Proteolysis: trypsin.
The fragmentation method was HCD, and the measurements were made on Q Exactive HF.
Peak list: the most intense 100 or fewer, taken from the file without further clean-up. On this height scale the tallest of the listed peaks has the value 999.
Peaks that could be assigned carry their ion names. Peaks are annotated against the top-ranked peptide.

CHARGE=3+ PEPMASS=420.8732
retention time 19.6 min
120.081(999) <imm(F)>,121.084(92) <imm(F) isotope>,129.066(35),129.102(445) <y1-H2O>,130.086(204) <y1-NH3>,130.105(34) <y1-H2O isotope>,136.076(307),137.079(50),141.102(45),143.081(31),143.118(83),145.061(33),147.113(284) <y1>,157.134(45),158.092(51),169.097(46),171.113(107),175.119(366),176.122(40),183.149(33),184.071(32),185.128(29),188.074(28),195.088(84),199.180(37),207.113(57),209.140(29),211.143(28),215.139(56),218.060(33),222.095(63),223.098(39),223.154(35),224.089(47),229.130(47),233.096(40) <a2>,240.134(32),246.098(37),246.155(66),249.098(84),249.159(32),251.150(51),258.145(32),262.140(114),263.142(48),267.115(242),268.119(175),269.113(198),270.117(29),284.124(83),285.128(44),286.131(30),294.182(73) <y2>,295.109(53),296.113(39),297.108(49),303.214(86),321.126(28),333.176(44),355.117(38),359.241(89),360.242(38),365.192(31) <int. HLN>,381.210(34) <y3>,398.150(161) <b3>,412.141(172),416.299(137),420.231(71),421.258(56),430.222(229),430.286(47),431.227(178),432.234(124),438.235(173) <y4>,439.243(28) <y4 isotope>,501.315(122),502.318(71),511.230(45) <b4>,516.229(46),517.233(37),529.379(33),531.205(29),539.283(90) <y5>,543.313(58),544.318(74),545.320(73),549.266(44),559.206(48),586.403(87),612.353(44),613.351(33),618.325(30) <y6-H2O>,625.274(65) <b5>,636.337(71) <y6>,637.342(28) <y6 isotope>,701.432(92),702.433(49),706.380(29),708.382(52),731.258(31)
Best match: MEHLNPTGSFK (confidence 99%)
Mods: none
Chemical formula: C55H85N15O17S
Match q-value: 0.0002